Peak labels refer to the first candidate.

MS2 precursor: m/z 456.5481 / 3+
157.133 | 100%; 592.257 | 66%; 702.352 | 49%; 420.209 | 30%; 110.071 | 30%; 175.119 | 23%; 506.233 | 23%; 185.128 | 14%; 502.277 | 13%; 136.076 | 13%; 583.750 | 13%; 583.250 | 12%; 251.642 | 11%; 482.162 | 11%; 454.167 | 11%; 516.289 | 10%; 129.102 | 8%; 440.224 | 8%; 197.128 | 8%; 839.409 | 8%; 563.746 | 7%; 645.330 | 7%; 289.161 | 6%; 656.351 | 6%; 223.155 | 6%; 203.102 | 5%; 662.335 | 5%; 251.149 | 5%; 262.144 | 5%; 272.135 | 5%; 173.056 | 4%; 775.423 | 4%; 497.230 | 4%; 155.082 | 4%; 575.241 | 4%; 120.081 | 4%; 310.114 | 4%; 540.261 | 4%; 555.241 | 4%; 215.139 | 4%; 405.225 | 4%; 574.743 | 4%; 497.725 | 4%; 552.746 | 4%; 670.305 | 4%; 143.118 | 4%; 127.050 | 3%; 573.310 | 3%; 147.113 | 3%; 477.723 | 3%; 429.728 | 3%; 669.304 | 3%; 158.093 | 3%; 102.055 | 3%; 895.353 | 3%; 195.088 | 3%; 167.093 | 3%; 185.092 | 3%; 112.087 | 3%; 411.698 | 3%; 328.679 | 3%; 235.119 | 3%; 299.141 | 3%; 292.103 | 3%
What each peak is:
- 175.12: y1
- 289.16: y2
- 516.29: y4
- 645.33: y5
- 702.35: y6
- 839.41: y7
- 420.21: y7++
- 477.72: y8++
- 506.23: y9++
- 563.75: y10++
- 592.26: y11++
- 185.13: b2
- 158.09: y1-NH3
- 272.14: y2-NH3
- 411.70: y7-NH3++
- 497.23: y9-H2O++
- 497.73: y9-NH3++
- 583.25: y11-H2O++
- 583.75: y11-NH3++
- 157.13: a2
- 167.09: int HG-CO
- 173.06: int GD
- 195.09: int HG
- 310.11: int GDH
- 102.06: imm E
- 110.07: imm H
- 112.09: imm R-NH3
Plausible peptides:
1. AIGDGDHGENLNR: 99%
Formula: C54H86N20O22; Calculated mass: 1366.6226 Da; Error: -0.1 ppm; Organism: Amycolatopsis mediterranei; Neutral mass: 1366.622 Da; Residues whose order the peaks leave open: A1-I2, N10-L11

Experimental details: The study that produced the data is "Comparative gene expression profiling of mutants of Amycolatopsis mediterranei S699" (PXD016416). organism=Amycolatopsis mediterranei S699. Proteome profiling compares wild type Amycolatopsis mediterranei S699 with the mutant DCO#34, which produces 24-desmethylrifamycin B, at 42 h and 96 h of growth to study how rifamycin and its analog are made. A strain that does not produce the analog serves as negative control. Sample conditions: material: cells. Digestion: trypsin. The instrument used was Q Exactive.